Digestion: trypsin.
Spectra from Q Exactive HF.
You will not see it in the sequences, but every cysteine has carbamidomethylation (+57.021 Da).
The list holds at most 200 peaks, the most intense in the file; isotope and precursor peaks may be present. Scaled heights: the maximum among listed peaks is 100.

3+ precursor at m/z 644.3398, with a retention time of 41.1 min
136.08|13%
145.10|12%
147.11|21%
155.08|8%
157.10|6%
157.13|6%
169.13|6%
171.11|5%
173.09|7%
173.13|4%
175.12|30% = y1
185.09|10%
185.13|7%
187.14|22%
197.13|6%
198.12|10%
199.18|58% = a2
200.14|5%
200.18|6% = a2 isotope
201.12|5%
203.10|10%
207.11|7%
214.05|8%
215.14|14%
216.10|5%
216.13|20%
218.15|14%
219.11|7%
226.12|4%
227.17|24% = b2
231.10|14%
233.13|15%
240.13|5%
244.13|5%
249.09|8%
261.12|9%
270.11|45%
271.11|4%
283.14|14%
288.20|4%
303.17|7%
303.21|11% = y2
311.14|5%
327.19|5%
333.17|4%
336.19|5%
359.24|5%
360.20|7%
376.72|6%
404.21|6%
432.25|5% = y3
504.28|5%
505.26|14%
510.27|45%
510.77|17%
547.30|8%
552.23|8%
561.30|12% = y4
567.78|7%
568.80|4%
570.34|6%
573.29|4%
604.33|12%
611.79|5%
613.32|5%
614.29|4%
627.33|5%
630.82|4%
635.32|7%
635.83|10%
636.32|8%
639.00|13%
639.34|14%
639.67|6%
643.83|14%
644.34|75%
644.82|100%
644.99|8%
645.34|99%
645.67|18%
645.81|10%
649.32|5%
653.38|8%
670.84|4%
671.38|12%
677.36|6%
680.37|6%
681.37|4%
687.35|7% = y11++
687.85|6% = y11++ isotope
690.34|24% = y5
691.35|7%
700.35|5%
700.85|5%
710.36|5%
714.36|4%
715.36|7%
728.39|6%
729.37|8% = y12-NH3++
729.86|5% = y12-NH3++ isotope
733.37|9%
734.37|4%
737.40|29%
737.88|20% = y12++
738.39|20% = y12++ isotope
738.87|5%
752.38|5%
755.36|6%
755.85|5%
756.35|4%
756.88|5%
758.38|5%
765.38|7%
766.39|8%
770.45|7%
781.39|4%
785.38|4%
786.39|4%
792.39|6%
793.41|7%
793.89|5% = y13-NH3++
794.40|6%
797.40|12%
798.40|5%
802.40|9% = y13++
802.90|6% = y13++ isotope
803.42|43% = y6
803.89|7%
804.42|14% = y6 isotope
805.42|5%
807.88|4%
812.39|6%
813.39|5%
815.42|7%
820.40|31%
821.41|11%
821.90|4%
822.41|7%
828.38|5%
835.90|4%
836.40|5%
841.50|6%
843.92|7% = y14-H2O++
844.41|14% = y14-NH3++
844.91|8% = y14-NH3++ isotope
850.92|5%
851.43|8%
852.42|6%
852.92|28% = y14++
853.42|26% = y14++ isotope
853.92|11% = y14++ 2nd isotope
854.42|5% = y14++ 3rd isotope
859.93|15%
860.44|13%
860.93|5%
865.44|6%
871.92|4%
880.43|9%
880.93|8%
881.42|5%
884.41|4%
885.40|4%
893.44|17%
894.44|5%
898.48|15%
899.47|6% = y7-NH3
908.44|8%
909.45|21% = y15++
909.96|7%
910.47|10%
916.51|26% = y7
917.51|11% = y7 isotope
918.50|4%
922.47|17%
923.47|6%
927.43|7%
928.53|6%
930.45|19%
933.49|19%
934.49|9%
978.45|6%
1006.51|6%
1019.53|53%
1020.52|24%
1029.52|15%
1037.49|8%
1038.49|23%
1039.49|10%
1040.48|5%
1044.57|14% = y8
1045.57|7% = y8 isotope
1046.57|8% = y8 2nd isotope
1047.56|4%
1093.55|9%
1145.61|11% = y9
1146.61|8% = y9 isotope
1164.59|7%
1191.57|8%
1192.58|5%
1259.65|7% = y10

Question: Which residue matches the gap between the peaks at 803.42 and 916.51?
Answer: They sit 113.09 apart, and that matches leucine or isoleucine (L/I) (residue mass 113.08).

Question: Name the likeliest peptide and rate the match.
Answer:
* ILTETNNTQILEEEKR | confident, 99%

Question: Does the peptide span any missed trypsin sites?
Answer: Yes: after K15 (1 in all).

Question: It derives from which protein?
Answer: Protein EFR3 homolog cmp44E (100119102, A0A7M7LL70), residues 736 to 751.